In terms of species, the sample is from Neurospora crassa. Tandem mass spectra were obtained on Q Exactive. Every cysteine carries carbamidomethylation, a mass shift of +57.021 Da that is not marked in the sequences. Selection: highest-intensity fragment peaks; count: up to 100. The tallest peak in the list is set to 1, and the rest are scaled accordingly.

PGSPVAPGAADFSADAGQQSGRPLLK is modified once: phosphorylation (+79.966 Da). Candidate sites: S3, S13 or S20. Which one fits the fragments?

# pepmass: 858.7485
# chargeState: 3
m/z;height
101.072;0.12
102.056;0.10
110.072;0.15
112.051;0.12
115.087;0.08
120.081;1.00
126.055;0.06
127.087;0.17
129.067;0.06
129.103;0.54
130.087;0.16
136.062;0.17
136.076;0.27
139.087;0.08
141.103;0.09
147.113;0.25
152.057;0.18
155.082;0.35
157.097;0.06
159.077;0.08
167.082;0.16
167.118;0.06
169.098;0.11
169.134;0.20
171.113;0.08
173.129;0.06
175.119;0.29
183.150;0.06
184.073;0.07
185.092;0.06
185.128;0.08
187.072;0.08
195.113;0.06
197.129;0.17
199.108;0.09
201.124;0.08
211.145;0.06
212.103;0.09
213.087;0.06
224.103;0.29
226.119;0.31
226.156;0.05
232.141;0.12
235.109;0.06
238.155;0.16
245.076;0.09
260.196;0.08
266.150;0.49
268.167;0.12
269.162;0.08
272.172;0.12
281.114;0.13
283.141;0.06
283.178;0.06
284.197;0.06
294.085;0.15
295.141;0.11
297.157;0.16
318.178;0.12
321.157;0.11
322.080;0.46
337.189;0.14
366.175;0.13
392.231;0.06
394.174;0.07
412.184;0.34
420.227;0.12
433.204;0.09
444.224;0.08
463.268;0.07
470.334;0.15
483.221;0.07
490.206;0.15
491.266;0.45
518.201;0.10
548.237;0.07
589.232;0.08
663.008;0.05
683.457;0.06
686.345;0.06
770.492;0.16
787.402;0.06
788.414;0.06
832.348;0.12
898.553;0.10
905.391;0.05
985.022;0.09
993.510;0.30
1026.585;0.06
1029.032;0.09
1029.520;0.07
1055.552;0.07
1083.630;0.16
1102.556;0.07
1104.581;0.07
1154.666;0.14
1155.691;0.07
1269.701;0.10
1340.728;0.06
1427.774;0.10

S3 fits b3 at 322.080, y20^2 at 993.510 and y14 at 1427.774; the alternative, S13, fails to. The ion evidence from b3 at 322.080, y7 at 770.492 and y20^2 at 993.510 matches a modified S3 and not a modification on S20. The modified site is S3, giving PGS[+79.9663]PVAPGAADFSADAGQQSGRPLLK.

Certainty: almost certain
Fragment ions: immonium Q 101.072 | immonium F 120.081 | a2 127.087 | y1-H2O 129.103 | y1-NH3 130.087 | y1 147.113 | b2 155.082 | b3-H3PO4 224.103 | APG internal 226.119 | y2 260.196 | PVA internal 268.167 | a3 294.085 | APGA internal 297.157 | b4-H3PO4 321.157 | b3 322.080 | PGAAD internal 412.184 | b5-H3PO4 420.227 | y4 470.334 | a5 490.206 | b6-H3PO4 491.266 | b5 518.201 | b6 589.232 | y6 683.457 | y7 770.492 | b10-H3PO4 787.402 | y8 898.553 | y20^2 993.510 | y21^2 1029.032 | y21^2+i 1029.520 | y10 1083.630 | y11 1154.666 | y12 1269.701 | y13 1340.728 | y14 1427.774